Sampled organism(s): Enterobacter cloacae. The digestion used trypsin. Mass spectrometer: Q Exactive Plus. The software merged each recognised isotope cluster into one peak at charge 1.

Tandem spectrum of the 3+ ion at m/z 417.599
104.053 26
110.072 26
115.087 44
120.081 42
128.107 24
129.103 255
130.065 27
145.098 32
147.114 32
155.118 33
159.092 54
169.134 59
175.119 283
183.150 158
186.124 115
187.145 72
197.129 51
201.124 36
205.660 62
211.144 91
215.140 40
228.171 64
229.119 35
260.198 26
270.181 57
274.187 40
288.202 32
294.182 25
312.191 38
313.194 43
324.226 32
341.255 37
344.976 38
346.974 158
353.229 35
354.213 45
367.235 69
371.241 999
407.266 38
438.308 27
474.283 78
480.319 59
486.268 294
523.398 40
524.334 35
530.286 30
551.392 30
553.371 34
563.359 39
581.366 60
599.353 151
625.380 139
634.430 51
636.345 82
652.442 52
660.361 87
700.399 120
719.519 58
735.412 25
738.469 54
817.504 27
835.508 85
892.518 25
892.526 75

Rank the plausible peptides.
  VKLPLTLDPVR, 99%

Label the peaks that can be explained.
y1	175.119
y2	274.187
y3	371.241
y3^2	186.124
y4	486.268
y5	599.353
y6	700.399
b2	228.171
b3	341.255
b4	438.308
b5	551.392
b6	652.442
y3-H2O	353.229
y3-NH3	354.213
y8-H2O	892.526
b2-NH3	211.144
b3-NH3	324.226
b6-H2O	634.430
a5	523.398
PV-CO internal	169.134
LT-CO internal	187.145
PV internal	197.129
LD-CO internal	201.124
LT internal	215.140
LD internal	229.119
PLT-H2O internal	294.182
PLT internal	312.191

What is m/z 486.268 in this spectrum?
m/z 486.268 corresponds to y4, i.e. the last 4 residues (DPVR), charge 1+.

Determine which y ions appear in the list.
y1, y2, y3, y4, y5 and y6.

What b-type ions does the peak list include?
b2, b3, b4, b5 and b6.